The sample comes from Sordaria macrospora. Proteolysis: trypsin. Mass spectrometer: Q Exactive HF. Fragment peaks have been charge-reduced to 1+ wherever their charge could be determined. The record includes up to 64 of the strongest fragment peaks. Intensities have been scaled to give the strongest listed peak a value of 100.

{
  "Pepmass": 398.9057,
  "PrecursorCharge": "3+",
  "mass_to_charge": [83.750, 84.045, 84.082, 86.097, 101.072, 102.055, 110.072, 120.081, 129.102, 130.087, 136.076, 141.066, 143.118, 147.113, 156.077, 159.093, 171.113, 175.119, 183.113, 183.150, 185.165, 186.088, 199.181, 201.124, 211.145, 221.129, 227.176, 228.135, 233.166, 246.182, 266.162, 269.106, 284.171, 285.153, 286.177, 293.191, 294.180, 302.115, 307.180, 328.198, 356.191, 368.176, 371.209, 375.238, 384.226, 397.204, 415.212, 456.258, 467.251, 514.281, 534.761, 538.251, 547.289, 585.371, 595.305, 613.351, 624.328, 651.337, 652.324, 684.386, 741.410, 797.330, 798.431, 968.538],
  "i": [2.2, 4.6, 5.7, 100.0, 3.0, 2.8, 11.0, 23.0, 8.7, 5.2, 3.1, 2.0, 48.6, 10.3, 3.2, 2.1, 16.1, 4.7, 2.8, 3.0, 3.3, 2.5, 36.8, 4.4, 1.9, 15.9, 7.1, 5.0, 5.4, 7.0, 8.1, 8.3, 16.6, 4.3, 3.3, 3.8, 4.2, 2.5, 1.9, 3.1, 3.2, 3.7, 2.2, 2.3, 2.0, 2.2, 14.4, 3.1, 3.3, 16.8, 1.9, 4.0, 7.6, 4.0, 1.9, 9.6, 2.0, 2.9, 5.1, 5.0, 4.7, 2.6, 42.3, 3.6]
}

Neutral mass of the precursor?
First m/z − 1.00728, then × 3: 1193.695 Da.

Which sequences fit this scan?
LLGLGGAVVMHK 0.99

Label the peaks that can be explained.
147.113 (y1); 284.171 (y2); 415.212 (y3); 514.281 (y4); 613.351 (y5); 307.180 (y5(2+)); 684.386 (y6); 741.410 (y7); 371.209 (y7(2+)); 798.431 (y8); 456.258 (y9(2+)); 968.538 (y10); 227.176 (b2); 129.102 (y1-H2O); 130.087 (y1-NH3); 266.162 (y2-H2O); 397.204 (y3-H2O); 199.181 (a2); 143.118 (internal LG-CO); 171.113 (internal LG); 186.088 (internal GGA); 228.135 (internal GLG); 269.106 (internal MH); 368.176 (internal VMH); 84.082 (immonium K-NH3); 86.097 (immonium L/I); 110.072 (immonium H)

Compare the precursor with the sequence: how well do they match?
The theoretical value, m/z 398.9058, yields a relative error of -0.1 ppm.

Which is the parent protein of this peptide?
DUF2433 domain-containing protein (SMACR_00681, A0A8S8ZWR2), residues 194 to 205.